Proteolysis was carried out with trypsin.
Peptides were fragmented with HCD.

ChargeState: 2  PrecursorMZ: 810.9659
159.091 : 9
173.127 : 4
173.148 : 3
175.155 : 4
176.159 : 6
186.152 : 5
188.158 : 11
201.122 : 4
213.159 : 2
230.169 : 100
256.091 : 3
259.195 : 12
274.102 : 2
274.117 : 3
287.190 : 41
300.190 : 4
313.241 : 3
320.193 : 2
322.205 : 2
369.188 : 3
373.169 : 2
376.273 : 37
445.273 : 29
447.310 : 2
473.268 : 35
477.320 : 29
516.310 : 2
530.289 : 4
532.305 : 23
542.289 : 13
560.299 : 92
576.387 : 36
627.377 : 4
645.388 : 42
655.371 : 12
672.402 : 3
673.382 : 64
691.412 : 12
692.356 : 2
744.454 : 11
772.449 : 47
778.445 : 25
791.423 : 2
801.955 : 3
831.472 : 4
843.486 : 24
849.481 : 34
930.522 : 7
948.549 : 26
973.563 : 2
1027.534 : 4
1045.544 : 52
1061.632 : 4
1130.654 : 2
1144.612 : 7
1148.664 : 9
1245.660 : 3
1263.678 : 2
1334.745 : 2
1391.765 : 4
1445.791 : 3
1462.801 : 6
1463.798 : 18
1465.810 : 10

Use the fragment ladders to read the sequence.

Precursor m/z = 810.9659, charge = 2+, neutral mass = 1619.917 Da.

From a start of water plus a proton (19.018), the y ions read from the C-terminal end:
y1 376.273: +357.255 = K(+229.16)
y2 477.320: +101.047 = T
y3 576.387: +99.067 = V
y4 691.412: +115.025 = D
y5 778.445: +87.033 = S
y6 849.481: +71.036 = A
y7 948.549: +99.068 = V
y8 1061.632: +113.083 = L/I
y9 1148.664: +87.032 = S
y10 1334.745: +186.081 = W
Remainder from the last y ion to MH+: 286.18 = G with the terminal +229.16

b ladder as read from the N-terminus, with a proton (1.007) as the base:
b1 287.190: +286.183 = G with the terminal +229.16
b2 473.268: +186.078 = W
b3 560.299: +87.031 = S
b4 673.382: +113.083 = L/I
b5 772.449: +99.067 = V
b6 843.486: +71.037 = A
b7 930.522: +87.036 = S
b8 1045.544: +115.022 = D
b9 1144.612: +99.068 = V
b10 1245.660: +101.048 = T
Interval from the last b ion to the full peptide (MH+ less H2O): 357.25 = K(+229.16)

It matches (tmt)-GWSIVASDVTK(tmt), which is 1619.929 Da by calculation. Telling L from I takes more than these masses.

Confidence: 99%
Annotated peaks:
* 376.273 = y1
* 477.320 = y2
* 576.387 = y3
* 691.412 = y4
* 778.445 = y5
* 849.481 = y6
* 948.549 = y7
* 1061.632 = y8
* 1148.664 = y9
* 1334.745 = y10
* 287.190 = b1
* 473.268 = b2
* 560.299 = b3
* 673.382 = b4
* 772.449 = b5
* 843.486 = b6
* 930.522 = b7
* 1045.544 = b8
* 1144.612 = b9
* 1245.660 = b10
* 831.472 = y6-18
* 1130.654 = y9-18
* 542.289 = b3-18
* 655.371 = b4-18
* 1027.534 = b8-18
* 259.195 = a1
* 445.273 = a2
* 532.305 = a3
* 645.388 = a4
* 744.454 = a5
* 801.955 = prec-18^2
* 173.127 = internal SI-28
* 201.122 = internal SI
* 213.159 = internal IV
* 256.091 = internal ASD-18
* 274.102 = internal ASD
* 274.117 = internal WS
* 300.190 = internal SIV
* 373.169 = internal VASD
* 159.091 = imm(W)
* 230.169 = intact tag